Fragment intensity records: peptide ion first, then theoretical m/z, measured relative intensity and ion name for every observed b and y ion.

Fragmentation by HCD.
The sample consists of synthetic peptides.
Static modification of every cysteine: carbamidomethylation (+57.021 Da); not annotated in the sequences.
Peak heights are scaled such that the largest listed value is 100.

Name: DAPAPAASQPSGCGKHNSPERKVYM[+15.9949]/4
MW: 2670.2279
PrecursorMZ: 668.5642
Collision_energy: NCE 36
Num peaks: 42
166.053 16 y1
187.071 26 b2
284.124 75 b3
329.117 12 y2
355.161 24 b4
356.694 2 y5^2
426.208 2 y10^3
428.185 1 y3
452.214 1 b5
469.742 2 y7^2
487.914 1 y12^3
523.251 1 b6
541.257 2 y13^3
556.280 2 y4
560.264 4 y14^3
570.279 4 y9^2
589.275 3 y15^3
594.288 2 b7
621.626 55 y16^3
638.809 12 y10^2
681.320 1 b8
693.323 7 y18^3
702.856 1 y11^2
705.992 1 b21^3
717.002 16 y19^3
731.367 6 y12^2
740.681 14 y20^3
773.032 82 y21^3
796.711 9 y22^3
811.382 4 y13^2
829.062 2 y23^3
839.893 15 y14^2
883.409 11 y15^2
931.935 100 y16^2
938.476 7 y7
995.965 4 y17^2
1025.508 3 y8
1039.481 15 y18^2
1074.999 12 y19^2
1110.518 7 y20^2
1139.551 2 y9
1159.044 2 y21^2

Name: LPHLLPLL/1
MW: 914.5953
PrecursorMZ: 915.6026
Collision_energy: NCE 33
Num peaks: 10
211.144 8 b2
342.239 11 y3
348.203 57 b3
455.323 9 y4
461.287 100 b4
574.371 85 b5
671.424 6 b6
705.466 11 y6
784.508 4 b7
802.519 5 y7

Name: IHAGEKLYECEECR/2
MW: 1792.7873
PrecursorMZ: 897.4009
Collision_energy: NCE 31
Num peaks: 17
175.119 8 y1
251.150 89 b2
322.187 42 b3
335.150 19 y2
379.209 8 b4
508.251 22 b5
636.346 17 b6
749.430 18 b7
753.265 22 y5
772.329 63 y12^2
840.859 100 y13^2
882.308 24 y6
1045.371 63 y7
1158.455 58 y8
1286.550 21 y9
1472.615 47 y11
1543.652 83 y12

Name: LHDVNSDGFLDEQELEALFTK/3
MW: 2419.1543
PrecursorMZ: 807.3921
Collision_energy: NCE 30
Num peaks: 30
147.113 28 y1
248.160 64 y2
251.150 23 b2
333.664 2 b6^2
366.177 18 b3
395.229 100 y3
419.688 8 b8^2
465.246 24 b4
493.222 9 b9^2
508.313 42 y4
539.793 4 y9^2
549.764 2 b10^2
607.278 11 b11^2
666.321 10 b6
671.799 7 b12^2
708.393 63 y6
735.828 3 b13^2
781.348 25 b7
800.350 10 b14^2
821.477 61 y7
838.369 73 b8
950.519 54 y8
985.437 95 b9
1078.578 28 y9
1098.521 28 b10
1207.620 16 y10
1213.548 18 b11
1322.647 31 y11
1342.591 12 b12
1435.731 7 y12

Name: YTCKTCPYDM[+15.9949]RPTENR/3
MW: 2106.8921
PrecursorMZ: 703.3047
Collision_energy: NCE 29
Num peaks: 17
175.119 12 y1
265.118 9 b2
289.162 30 y2
425.149 8 b3
460.224 84 y7^2
616.305 19 y5
647.796 32 y10^2
654.292 14 b5
727.811 35 y11^2
778.335 100 y12^2
814.322 11 b6
842.383 40 y13^2
910.376 12 b14^2
919.441 10 y7
922.398 43 y14^2
1189.465 17 b9
1589.655 7 b12

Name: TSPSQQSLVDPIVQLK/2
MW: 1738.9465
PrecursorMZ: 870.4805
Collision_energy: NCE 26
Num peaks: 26
147.113 2 y1
189.087 1 b2
260.197 4 y2
388.255 7 y3
487.324 6 y4
501.230 1 b5
629.289 5 b6
684.398 2 y12^2
697.461 25 y6
716.321 2 b7
776.441 100 y14^2
812.488 19 y7
819.957 5 y15^2
829.405 3 b8
911.556 15 y8
928.473 4 b9
1024.640 10 y9
1043.500 2 b10
1111.672 21 y10
1239.731 11 y11
1253.637 2 b12
1352.706 1 b13
1367.789 3 y12
1454.821 4 y13
1551.874 1 y14
1593.848 1 b15

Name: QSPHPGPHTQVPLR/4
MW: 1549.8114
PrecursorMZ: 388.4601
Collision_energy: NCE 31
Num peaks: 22
175.119 37 y1
193.132 12 y3^2
216.098 1 b2
274.135 4 b5^2
288.203 15 y2
313.819 3 b9^3
357.219 1 y6^2
367.877 1 y10^3
385.256 100 y3
413.563 4 y11^3
425.748 6 y7^2
445.914 1 y12^3
470.225 7 b9^2
474.275 7 y8^2
484.324 18 y4
502.785 9 y9^2
551.312 37 y10^2
612.383 14 y5
713.430 19 y6
850.489 3 y7
947.542 1 y8
1004.564 1 y9

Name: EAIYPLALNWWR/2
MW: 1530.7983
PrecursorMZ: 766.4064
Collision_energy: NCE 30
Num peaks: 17
175.119 3 y1
201.087 31 b2
314.171 26 b3
361.198 3 y2
477.234 2 b4
479.767 1 y7^2
528.293 19 y8^2
547.278 3 y3
574.287 1 b5
609.825 9 y9^2
661.320 7 y4
774.405 10 y5
845.442 18 y6
958.526 11 y7
1055.578 100 y8
1218.642 21 y9
1331.726 2 y10

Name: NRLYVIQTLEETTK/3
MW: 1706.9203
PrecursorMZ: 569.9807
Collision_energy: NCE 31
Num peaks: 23
147.113 4 y1
248.160 4 y2
271.151 2 b2
274.153 1 b4^2
323.687 2 b5^2
349.208 9 y3
360.692 2 y6^2
380.229 2 b6^2
384.235 5 b3
411.216 1 y7^2
475.245 1 y8^2
478.251 10 y4
494.782 2 b8^2
547.299 32 b4
607.293 23 y5
646.367 100 b5
720.377 17 y6
759.451 31 b6
821.425 36 y7
887.510 7 b7
949.484 13 y8
988.557 2 b8
1062.568 2 y9

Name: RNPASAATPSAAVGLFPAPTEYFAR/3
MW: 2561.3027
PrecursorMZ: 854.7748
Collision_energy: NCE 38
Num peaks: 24
175.119 25 y1
246.156 5 y2
271.151 5 b2
334.677 5 b7^2
385.201 13 b8^2
442.219 8 y7^2
477.244 8 b10^2
477.738 6 y8^2
512.762 4 b11^2
548.281 12 b12^2
556.288 12 y4
597.310 6 b6
668.347 17 b7
769.395 56 b8
883.431 28 y7
897.465 5 y17^2
953.480 5 b10
954.468 8 y8
1024.517 7 b11
1051.521 100 y9
1095.554 21 b12
1198.589 15 y10
1251.644 13 b14
1368.695 8 y12

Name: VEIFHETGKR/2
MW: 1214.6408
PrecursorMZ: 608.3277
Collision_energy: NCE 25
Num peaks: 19
175.119 27 y1
229.118 45 b2
303.214 4 y2
342.202 27 b3
360.235 6 y3
364.196 15 y6^2
437.730 42 y7^2
461.283 18 y4
489.271 5 b4
494.272 100 y8^2
558.793 34 y9^2
590.326 37 y5
626.330 13 b5
727.385 61 y6
755.372 13 b6
856.420 4 b7
874.453 50 y7
987.537 21 y8
1041.536 19 b9

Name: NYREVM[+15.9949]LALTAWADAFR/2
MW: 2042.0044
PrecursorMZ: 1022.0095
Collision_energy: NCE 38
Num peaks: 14
175.119 56 y1
278.114 7 b2
393.224 100 y3
434.215 14 b3
508.251 6 y4
563.257 15 b4
662.326 5 b5
691.350 4 y12^2
765.368 5 y6
836.405 15 y7
937.453 13 y8
1050.537 15 y9
1121.574 21 y10
1234.658 15 y11

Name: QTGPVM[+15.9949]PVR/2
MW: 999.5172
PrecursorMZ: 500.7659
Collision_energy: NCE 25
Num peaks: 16
175.119 20 y1
230.114 24 b2
274.187 1 y2
287.135 3 b3
357.702 40 y6^2
371.240 100 y3
386.213 44 y7^2
436.737 8 y8^2
483.256 19 b5
518.276 62 y4
617.344 11 y5
630.292 2 b6
714.397 18 y6
771.418 70 y7
826.413 2 b8
872.466 10 y8